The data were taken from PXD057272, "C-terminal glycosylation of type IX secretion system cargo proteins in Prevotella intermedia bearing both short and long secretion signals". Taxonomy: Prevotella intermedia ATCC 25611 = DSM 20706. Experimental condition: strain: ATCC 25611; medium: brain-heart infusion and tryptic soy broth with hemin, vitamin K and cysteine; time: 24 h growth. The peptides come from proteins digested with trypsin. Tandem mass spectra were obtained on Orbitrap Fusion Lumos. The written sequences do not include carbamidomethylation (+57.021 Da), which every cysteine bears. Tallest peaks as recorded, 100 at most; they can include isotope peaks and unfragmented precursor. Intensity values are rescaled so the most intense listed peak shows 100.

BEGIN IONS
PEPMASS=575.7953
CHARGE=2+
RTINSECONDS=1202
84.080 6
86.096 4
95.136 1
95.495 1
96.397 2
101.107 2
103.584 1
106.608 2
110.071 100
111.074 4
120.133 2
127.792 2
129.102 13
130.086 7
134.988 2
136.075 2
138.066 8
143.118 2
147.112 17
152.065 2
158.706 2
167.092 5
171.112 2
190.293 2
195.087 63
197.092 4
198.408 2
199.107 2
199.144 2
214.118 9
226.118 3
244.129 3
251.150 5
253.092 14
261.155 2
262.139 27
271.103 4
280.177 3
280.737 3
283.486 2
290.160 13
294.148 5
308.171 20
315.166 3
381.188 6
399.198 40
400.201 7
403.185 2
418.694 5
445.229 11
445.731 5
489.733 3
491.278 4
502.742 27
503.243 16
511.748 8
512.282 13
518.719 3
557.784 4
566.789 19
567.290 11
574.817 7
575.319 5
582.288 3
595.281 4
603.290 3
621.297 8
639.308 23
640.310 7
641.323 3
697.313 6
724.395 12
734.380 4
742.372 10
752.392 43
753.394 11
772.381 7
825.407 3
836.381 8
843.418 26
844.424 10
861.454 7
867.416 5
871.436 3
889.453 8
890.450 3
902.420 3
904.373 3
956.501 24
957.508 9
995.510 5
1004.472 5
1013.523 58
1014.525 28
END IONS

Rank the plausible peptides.
  HGITTEIHDK | confident

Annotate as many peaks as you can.
84.080 Imm-K-NH3 | 86.096 Imm-L/I | 101.107 Imm-K | 110.071 Imm-H | 111.074 Imm-H isotope | 129.102 y_1-H2O | 130.086 y_1-NH3 | 143.118 int(GI-CO) | 147.112 y_1 | 167.092 a_2 | 171.112 int(GI) | 195.087 b_2 | 244.129 y_2-H2O | 251.150 int(IH) | 253.092 int(HD) | 262.139 y_2 | 280.177 a_3 | 290.160 b_3-H2O | 308.171 b_3 | 381.188 y_3-H2O | 399.198 y_3 | 400.201 y_3 isotope | 445.229 b_8++ | 445.731 b_8++ isotope | 502.742 b_9++ | 503.243 b_9++ isotope | 512.282 y_4 | 566.789 precursor-H2O++ | 567.290 precursor-H2O++ isotope | 621.297 b_6-H2O | 639.308 b_6 | 640.310 b_6 isotope | 641.323 y_5 | 724.395 a_7 | 734.380 b_7-H2O | 742.372 y_6 | 752.392 b_7 | 753.394 b_7 isotope | 825.407 y_7-H2O | 843.418 y_7 | 844.424 y_7 isotope | 861.454 a_8 | 871.436 b_8-H2O | 889.453 b_8 | 890.450 b_8 isotope | 956.501 y_8 | 957.508 y_8 isotope | 995.510 y_9-H2O | 1004.472 b_9 | 1013.523 y_9 | 1014.525 y_9 isotope

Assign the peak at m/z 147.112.
m/z 147.112: y_1, the last residue (K), charge 1+.

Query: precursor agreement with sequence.
The calculated value is m/z 575.7962, and the resulting error is -1.6 ppm.

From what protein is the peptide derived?
UDP-2,3-diacylglucosamine diphosphatase (CLI71_00140, A0A0S3UJP3), residues 105 to 114; number of other genes with the same peptide: 1.

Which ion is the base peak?
Peak m/z 110.071 -> Imm-H: the immonium ion of histidine.